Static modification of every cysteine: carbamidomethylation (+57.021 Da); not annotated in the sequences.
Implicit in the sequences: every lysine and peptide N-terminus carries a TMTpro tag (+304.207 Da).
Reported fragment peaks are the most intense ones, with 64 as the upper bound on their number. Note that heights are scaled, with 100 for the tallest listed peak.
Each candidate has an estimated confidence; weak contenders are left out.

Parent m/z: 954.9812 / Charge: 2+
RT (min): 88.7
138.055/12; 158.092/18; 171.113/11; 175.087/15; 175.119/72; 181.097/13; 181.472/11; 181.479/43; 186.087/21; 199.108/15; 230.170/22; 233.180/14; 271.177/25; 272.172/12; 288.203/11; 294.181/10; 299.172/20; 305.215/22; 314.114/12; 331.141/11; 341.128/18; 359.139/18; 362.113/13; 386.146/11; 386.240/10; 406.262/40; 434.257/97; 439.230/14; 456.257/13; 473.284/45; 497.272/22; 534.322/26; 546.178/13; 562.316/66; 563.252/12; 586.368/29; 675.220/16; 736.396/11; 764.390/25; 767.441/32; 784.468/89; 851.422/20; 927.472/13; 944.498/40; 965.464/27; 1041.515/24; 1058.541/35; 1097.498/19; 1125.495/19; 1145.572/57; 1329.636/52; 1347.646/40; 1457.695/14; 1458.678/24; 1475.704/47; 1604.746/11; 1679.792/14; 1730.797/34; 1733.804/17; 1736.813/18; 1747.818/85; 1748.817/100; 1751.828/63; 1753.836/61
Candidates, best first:
  EQW[+15.9949]SNCPTIGQIR - 0.90
Mods: oxidation on W3 | Formula: C75[13C]7H130N22[15N]2O26S | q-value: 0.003 | Precursor neutral mass: 1907.948 Da | Order not shown by the fragments: P7-T8, G10-Q11
What each peak is:
138.055/12 <n/a>; 158.092/18 <y1-NH3>; 171.113/11 <internal-IG>; 175.087/15 <n/a>; 175.119/72 <y1>; 181.097/13 <internal-PT-H2O>; 181.472/11 <n/a>; 181.479/43 <n/a>; 186.087/21 <internal-GQ>; 199.108/15 <internal-PT>; 230.170/22 <n/a>; 233.180/14 <n/a>; 271.177/25 <y2-NH3>; 272.172/12 <n/a>; 288.203/11 <y2>; 294.181/10 <n/a>; 299.172/20 <internal-IGQ>; 305.215/22 <cleaved tag>; 314.114/12 <n/a>; 331.141/11 <internal-QW[+15.9949]>; 341.128/18 <internal-CPT-H2O>; 359.139/18 <internal-CPT>; 362.113/13 <internal-SNC>; 386.146/11 <n/a>; 386.240/10 <n/a>; 406.262/40 <a1>; 434.257/97 <b1>; 439.230/14 <n/a>; 456.257/13 <y4-NH3>; 473.284/45 <y4>; 497.272/22 <internal-PTIGQ>; 534.322/26 <a2>; 546.178/13 <n/a>; 562.316/66 <b2>; 563.252/12 <n/a>; 586.368/29 <y5>; 675.220/16 <n/a>; 736.396/11 <a3>; 764.390/25 <b3>; 767.441/32 <y7-NH3>; 784.468/89 <y7>; 851.422/20 <b4>; 927.472/13 <y8-NH3>; 944.498/40 <y8>; 965.464/27 <b5>; 1041.515/24 <y9-NH3>; 1058.541/35 <y9>; 1097.498/19 <a6>; 1125.495/19 <b6>; 1145.572/57 <y10>; 1329.636/52 <y11-H2O>; 1347.646/40 <y11>; 1457.695/14 <y12-H2O>; 1458.678/24 <y12-NH3>; 1475.704/47 <y12>; 1604.746/11 <b11-NH3>; 1679.792/14 <n/a>; 1730.797/34 <n/a>; 1733.804/17 <n/a>; 1736.813/18 <n/a>; 1747.818/85 <n/a>; 1748.817/100 <n/a>; 1751.828/63 <n/a>; 1753.836/61 <n/a>

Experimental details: The study's record names Homo sapiens and Mus musculus. Sample conditions: run type: fraction series; material: hippocampus; tmt channels: wild type and Crbn knockout mice (4 each); fraction: 7. The protein sample was treated with trypsin for digestion. Which instrument and fragmentation? Orbitrap Eclipse and HCD.